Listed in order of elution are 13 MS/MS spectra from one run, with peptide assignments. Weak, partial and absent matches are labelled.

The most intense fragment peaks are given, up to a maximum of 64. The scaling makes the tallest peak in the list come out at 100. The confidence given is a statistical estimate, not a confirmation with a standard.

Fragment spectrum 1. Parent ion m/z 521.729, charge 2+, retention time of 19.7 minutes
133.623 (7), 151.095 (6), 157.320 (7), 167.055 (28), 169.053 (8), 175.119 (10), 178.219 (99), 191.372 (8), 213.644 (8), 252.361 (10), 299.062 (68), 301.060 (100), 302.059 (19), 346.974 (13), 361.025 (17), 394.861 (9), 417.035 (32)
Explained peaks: no ion series assigned
Top hit: no peptide assigned

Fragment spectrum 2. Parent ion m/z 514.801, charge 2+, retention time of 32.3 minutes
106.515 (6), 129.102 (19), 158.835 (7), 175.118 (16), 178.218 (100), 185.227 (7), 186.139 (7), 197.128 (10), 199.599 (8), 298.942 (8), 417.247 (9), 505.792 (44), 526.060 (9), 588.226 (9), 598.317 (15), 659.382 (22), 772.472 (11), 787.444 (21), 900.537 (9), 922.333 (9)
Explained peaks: 175.12 y1; 505.79 precursor-H2O++; 659.38 y5; 787.44 y6; 900.54 y7
Top hit: QLQAERKR 0.85 / other 0.15
Chemical formula: C42H77N17O13
Calculated mass: 1027.5887 Da
Intensity explained: 32%
Order taken from the database: A4-K7

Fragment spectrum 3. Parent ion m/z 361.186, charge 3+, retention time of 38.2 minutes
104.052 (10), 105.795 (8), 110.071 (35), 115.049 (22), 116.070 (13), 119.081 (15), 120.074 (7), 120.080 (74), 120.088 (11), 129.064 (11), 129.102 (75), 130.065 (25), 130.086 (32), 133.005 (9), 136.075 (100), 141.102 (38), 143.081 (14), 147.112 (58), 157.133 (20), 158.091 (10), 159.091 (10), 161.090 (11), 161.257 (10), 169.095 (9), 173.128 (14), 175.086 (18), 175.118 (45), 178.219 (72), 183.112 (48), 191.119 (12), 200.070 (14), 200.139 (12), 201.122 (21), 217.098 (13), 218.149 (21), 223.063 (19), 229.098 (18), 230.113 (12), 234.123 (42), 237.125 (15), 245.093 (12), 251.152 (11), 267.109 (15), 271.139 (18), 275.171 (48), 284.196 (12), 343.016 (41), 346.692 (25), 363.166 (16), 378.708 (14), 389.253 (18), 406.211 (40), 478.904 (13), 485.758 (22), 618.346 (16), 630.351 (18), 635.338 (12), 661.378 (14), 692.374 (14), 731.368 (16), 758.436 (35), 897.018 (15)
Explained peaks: no ion series assigned
Top hit: none found

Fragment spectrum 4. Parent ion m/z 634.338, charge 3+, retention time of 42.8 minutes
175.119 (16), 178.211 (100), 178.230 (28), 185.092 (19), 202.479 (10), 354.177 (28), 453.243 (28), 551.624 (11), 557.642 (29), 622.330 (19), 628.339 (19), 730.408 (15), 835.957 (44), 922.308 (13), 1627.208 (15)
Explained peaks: no ion series assigned
Top hit: no confident match

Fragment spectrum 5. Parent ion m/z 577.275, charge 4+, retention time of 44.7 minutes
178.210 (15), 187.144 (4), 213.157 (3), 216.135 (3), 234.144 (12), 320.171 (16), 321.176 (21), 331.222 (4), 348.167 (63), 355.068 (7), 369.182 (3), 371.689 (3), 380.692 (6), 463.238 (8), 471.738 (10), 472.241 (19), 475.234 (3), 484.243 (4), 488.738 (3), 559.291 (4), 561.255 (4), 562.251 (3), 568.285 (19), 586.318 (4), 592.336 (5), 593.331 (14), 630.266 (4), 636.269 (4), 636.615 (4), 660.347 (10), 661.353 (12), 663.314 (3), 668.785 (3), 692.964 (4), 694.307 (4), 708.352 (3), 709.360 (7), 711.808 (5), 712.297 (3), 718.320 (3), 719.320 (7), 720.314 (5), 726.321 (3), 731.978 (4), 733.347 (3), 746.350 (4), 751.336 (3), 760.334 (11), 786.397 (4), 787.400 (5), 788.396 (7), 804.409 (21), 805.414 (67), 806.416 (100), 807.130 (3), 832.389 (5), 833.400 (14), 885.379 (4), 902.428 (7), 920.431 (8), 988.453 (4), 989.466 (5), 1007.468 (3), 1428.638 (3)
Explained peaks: no ion series assigned
Top hit: unidentified

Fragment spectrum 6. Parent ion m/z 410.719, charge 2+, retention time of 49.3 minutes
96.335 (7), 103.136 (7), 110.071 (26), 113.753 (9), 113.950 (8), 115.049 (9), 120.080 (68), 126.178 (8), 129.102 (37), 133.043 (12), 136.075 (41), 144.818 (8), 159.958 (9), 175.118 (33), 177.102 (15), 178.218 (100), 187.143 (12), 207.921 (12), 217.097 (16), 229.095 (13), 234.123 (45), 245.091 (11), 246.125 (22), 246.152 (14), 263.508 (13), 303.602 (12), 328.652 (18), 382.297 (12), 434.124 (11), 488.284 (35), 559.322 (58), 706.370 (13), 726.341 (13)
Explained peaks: 120.08 Imm-F; 175.12 y1; 234.12 a2; 245.09 b2-NH3; 246.15 y2; 488.28 y4; 559.32 y5
Top hit: NFAELAR 0.75 / other 0.25

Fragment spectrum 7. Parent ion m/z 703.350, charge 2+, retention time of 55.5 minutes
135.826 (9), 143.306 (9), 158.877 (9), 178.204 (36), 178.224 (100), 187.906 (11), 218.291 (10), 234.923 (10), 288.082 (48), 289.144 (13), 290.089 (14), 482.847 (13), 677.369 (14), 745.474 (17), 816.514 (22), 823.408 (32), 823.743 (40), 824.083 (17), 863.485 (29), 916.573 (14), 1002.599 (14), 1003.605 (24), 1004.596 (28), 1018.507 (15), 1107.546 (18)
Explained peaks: no ion series assigned
Top hit: no confident match

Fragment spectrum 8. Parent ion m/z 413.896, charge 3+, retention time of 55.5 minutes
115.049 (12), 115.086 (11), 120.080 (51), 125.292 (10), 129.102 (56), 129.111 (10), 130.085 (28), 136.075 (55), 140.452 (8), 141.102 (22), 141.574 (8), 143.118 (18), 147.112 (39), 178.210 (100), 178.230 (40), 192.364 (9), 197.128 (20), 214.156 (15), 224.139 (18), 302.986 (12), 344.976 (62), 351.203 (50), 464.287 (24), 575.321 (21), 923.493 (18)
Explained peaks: no ion series assigned
Top hit: unknown

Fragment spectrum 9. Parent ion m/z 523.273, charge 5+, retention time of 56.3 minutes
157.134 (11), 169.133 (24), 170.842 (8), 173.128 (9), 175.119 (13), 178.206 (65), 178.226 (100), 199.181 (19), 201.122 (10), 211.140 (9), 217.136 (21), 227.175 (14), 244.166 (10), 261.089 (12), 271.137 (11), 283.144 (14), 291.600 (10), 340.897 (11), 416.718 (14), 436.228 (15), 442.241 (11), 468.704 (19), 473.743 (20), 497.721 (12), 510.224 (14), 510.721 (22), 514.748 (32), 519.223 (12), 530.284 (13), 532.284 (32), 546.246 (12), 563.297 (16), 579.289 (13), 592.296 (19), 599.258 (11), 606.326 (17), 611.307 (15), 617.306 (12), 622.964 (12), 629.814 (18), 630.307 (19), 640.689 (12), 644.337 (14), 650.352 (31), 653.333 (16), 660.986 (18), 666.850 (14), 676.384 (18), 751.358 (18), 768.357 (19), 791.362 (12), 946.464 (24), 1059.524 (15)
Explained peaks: no ion series assigned
Top hit: unidentified

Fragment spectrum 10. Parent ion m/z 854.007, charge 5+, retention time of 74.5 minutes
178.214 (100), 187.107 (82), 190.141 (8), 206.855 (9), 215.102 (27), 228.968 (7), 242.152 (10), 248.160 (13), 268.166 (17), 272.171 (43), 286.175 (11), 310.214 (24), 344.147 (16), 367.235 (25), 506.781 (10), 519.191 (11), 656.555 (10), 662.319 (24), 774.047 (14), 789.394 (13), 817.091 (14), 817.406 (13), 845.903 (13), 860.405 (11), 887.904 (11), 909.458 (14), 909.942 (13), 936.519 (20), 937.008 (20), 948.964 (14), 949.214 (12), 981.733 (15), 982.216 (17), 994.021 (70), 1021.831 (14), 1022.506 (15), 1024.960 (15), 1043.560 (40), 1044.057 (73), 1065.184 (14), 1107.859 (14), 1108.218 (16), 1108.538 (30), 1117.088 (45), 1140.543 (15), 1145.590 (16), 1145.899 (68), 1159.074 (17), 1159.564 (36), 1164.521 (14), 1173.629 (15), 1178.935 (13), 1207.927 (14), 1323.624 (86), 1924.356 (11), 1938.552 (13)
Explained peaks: no ion series assigned
Top hit: unknown

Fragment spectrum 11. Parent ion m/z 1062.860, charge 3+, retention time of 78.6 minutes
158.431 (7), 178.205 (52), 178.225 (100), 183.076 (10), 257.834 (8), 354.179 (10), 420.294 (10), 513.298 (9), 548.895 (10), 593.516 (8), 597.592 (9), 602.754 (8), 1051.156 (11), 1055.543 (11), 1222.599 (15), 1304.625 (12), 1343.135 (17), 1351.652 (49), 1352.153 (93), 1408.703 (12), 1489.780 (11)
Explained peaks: no ion series assigned
Top hit: none found

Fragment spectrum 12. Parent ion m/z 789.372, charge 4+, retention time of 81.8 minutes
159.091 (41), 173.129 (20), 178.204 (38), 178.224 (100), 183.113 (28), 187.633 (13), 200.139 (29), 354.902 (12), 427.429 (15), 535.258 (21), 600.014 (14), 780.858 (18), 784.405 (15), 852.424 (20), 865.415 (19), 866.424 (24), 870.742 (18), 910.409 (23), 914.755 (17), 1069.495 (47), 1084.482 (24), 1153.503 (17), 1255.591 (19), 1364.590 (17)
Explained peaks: no ion series assigned
Top hit: no peptide assigned

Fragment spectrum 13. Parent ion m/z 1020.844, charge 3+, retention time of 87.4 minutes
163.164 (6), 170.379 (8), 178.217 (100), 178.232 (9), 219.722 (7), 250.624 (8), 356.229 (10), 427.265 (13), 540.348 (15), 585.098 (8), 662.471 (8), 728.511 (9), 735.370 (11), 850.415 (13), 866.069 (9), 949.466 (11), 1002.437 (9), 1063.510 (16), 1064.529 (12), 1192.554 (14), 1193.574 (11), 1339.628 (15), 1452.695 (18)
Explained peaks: no ion series assigned
Top hit: not identified

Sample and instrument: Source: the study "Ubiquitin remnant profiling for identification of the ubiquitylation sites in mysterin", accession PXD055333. Material from Homo sapiens was analysed. Recorded for this sample: strain: HEK293T; material: cells; genotype: mysterin RZ finger mutant (H4509A) overexpression; extract: K-ε-GG ubiquitin remnant peptide enrichment. Digestion: trypsin. Spectra from Orbitrap Fusion Lumos, fragmentation method HCD.